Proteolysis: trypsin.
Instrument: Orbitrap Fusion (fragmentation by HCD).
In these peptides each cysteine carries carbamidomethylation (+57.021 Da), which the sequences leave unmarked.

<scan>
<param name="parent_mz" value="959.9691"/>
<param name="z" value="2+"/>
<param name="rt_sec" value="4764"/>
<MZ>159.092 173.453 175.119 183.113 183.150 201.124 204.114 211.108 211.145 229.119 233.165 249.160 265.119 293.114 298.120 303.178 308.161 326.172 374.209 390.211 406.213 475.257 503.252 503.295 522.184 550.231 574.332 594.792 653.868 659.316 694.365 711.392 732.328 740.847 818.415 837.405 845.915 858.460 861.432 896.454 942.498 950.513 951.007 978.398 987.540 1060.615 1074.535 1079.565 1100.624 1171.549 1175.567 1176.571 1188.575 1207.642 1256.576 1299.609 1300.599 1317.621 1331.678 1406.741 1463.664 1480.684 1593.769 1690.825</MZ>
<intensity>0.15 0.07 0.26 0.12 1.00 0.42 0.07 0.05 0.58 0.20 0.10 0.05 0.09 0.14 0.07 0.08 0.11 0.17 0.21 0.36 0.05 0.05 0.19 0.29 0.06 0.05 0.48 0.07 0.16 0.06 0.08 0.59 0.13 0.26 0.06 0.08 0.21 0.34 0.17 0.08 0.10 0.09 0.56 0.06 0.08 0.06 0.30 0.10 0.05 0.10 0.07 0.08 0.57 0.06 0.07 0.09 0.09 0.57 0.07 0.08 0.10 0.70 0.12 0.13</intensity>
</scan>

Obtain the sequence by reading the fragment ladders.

Charge 2+ and m/z 959.9691 put the neutral mass of the precursor at 1917.924 Da.

y-ion series, C-terminus onward, starting at 19.018 (water plus a proton):
y1 175.119: +156.101 = R
y2 303.178: +128.059 = Q
y3 390.211: +87.033 = S
y4 503.295: +113.084 = L/I
y5 574.332: +71.037 = A
y6 711.392: +137.060 = H
y7 858.460: +147.068 = F
y9 1074.535: +216.075 = possibly D + T, or E + S (order not shown)
y10 1188.575: +114.040 = N
y11 1317.621: +129.046 = E
y12 1480.684: +163.063 = Y
y13 1593.769: +113.085 = L/I
y14 1690.825: +97.056 = P
Last y -> MH+ (whole peptide): 228.11 = possibly D + L/I, or E + V, or M + P (order not shown)

b series, N-terminal residue first, counted from a proton (1.007):
b2 229.119: +228.112 = possibly D + L/I, or E + V, or M + P (order not shown)
b3 326.172: +97.053 = P

The steps fix [gap 228.112]PLYEN[gap 216.075]FHALSQR, where a mass stands for residues that they leave open. L is written for L/I.

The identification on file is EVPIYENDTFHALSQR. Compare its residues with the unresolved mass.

EV accounts for the 228.112 gap (calc. 228.111).
DT accounts for the 216.075 gap (calc. 216.075).
Its calculated mass is 1917.922 Da, and the precursor gives 1917.924.

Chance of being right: 99%
Peak assignments: 175.119 y1 | 183.150 PI-CO internal | 201.124 a2 | 211.108 b2-H2O | 211.145 PI internal | 229.119 b2 | 265.119 YE-CO internal | 293.114 YE internal | 303.178 y2 | 308.161 b3-H2O | 326.172 b3 | 374.209 PIY internal | 390.211 y3 | 503.252 PIYE internal | 503.295 y4 | 522.184 YEND internal | 574.332 y5 | 594.792 y10++ | 659.316 y11++ | 694.365 y6-NH3 | 711.392 y6 | 732.328 y12-NH3++ | 740.847 y12++ | 837.405 y14-NH3++ | 845.915 y14++ | 858.460 y7 | 1074.535 y9 | 1171.549 y10-NH3 | 1188.575 y10 | 1299.609 y11-H2O | 1300.599 y11-NH3 | 1317.621 y11 | 1463.664 y12-NH3 | 1480.684 y12 | 1593.769 y13 | 1690.825 y14
Likely interfering peptide: RANAVAQYLIAQGVSSNR (2+), giving 818.415 y8 | 987.540 b9 | 1100.624 b10 | 1207.642 y11 | 1406.741 y13